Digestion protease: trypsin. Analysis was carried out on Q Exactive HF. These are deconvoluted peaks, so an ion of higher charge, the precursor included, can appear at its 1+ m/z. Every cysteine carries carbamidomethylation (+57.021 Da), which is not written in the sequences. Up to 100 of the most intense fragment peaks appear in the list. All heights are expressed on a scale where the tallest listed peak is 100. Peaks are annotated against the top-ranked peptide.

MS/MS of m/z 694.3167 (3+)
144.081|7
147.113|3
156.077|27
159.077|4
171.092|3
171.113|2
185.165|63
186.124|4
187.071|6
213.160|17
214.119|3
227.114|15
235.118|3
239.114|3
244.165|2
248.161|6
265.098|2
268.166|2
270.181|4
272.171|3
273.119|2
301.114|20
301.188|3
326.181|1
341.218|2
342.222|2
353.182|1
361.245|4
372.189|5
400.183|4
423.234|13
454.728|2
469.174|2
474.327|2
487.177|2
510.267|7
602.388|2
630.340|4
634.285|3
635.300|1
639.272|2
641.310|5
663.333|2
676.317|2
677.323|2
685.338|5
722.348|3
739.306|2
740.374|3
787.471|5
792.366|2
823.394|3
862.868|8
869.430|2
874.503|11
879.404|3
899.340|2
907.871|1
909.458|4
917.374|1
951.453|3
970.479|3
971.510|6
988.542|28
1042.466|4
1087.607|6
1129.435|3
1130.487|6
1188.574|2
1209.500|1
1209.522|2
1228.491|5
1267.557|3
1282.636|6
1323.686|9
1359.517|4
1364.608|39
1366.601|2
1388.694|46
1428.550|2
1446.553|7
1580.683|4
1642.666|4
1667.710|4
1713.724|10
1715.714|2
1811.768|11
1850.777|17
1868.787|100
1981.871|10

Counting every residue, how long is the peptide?
A total of 20 residues.

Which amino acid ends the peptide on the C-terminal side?
H (histidine).

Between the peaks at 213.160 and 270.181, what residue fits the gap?
Difference 57.021, in line with glycine (G) (residue mass 57.021).

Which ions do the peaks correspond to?
y(1) +H	156.077
y(2) +A	227.114
y(3) +V	326.181
y(4) +P	423.234
y(5) +S	510.267
y(6) +M	641.310
y(7) +V	740.374
y(10) +CTE	1130.487
y(11) +H	1267.557
y(11) 2+	634.285
y(12) +P	1364.608
y(14) +SE	1580.683
y(15) +S	1667.710
y(16) 2+ +G	862.868
y(17) +S	1811.768
y(18) +G	1868.787
y(19) +I	1981.871
b(2) +VI	213.160
b(3) +G	270.181
b(10)	951.453
y(18)-H2O	1850.777
a(2)	185.165
internal IG	171.113
internal PH	235.118
internal PVA	268.166

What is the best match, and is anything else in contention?
VIGSGSSEPHCTEVMSPVAH - 99%

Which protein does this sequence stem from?
Calmodulin calcium-dependent NAD kinase (NADKC, Q0WUY1), residues 207 to 226; it is shared, with other genes numbering 8.

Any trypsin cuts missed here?
None.

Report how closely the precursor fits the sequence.
Referenced to the computed m/z of 694.3191, the error is -3.4 ppm.

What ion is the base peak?
m/z 1868.787 = y(18); the last 18 residues (GSGSSEPHCTEVMSPVAH), charge 1+.